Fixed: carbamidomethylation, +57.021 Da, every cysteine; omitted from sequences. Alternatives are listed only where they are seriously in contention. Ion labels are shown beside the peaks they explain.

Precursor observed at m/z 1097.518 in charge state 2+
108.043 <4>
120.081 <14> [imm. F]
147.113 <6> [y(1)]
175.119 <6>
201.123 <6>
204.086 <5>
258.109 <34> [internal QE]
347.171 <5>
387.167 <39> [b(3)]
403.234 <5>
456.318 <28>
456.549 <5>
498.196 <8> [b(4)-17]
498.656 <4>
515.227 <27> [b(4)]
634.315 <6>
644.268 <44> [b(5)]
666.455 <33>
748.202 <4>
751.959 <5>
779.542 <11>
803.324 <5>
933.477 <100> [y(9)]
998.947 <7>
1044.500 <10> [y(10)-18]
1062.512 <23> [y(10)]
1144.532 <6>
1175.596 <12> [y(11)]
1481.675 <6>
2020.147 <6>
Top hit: [Gln->pyro-Glu]-QFQQEFDLLEPASSMEALK
Posterior probability: 90%
Alternative assignments: none
Modifications: cyclisation to pyroglutamate on the N-terminus
Elemental formula: C98H148N22O33S
Theoretical neutral mass: 2193.0300 Da
Explained intensity: 67%
Cleavages seen: 7 of 18
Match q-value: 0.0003
From protein: Uncharacterized protein (Tb11.01.7630, Q381I7)
Protein positions: 512-530
Species: Trypanosoma brucei
Order not fixed by the main ion series: Q1-Q3, F6-L8, P11-L18

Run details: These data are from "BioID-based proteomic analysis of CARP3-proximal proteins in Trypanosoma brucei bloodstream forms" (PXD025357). The sample analysed here came from Trypanosoma brucei. Sample details: material: cells; time: bloodstream form. Proteins were digested with trypsin. The data come from Q Exactive. The software merged each recognised isotope cluster into one peak at charge 1.